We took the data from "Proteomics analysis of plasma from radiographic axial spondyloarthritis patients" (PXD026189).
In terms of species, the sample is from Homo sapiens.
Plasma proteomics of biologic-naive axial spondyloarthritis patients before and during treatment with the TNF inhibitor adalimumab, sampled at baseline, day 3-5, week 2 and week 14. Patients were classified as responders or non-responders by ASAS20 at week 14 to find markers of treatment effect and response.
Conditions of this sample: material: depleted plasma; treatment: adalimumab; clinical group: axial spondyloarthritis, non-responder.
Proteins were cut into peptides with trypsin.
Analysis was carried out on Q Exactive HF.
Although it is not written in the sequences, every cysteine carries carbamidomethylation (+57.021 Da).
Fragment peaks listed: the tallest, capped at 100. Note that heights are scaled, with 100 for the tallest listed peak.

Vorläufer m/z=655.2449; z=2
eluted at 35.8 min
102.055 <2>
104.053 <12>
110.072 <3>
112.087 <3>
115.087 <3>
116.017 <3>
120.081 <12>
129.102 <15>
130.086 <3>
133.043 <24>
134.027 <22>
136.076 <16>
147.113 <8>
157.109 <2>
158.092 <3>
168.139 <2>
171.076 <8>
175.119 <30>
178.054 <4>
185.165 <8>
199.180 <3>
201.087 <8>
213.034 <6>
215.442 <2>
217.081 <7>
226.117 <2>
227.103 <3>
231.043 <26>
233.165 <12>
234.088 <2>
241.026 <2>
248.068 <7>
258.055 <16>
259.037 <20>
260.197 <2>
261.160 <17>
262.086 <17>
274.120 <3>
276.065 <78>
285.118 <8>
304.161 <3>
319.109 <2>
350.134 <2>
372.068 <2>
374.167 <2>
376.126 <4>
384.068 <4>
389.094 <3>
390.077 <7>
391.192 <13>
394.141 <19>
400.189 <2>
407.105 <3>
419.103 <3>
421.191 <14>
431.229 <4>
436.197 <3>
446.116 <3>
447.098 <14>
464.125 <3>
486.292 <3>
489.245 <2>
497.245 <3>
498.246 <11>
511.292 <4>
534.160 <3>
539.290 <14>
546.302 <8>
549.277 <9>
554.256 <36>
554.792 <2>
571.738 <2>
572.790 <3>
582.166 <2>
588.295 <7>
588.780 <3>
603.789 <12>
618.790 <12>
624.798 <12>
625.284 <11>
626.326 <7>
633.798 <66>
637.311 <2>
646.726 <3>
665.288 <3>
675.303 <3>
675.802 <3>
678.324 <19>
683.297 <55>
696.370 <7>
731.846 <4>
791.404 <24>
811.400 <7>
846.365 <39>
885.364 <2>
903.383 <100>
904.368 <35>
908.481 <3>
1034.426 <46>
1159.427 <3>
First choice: CN(deam)MGYEYSER 0.99
Precursor error: +0.1 ppm
Matched intensity: 49%
Cleavages seen: 8 of 9
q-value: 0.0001
Source protein: Complement factor H (CFH, P08603)
Residues: 237-246
Ions assigned: 102.055 -> E immonium, 104.053 -> M immonium, 112.087 -> R-NH3 immonium, 133.043 -> a1, 136.076 -> Y immonium, 157.109 -> y1-H2O, 158.092 -> y1-NH3, 175.119 -> y1, 217.081 -> internal-SE, 248.068 -> a2, 258.055 -> b2-H2O, 259.037 -> b2-NH3, 276.065 -> b2, 304.161 -> y2, 350.134 -> internal-GYE, 374.167 -> y3-NH3, 389.094 -> b3-H2O, 390.077 -> b3-NH3, 391.192 -> y3, 407.105 -> b3, 446.116 -> b4-H2O, 447.098 -> b4-NH3, 464.125 -> b4, 554.256 -> y4, 646.726 -> prec-NH3^2+, 665.288 -> y5-H2O, 683.297 -> y5, 846.365 -> y6, 903.383 -> y7, 1034.426 -> y8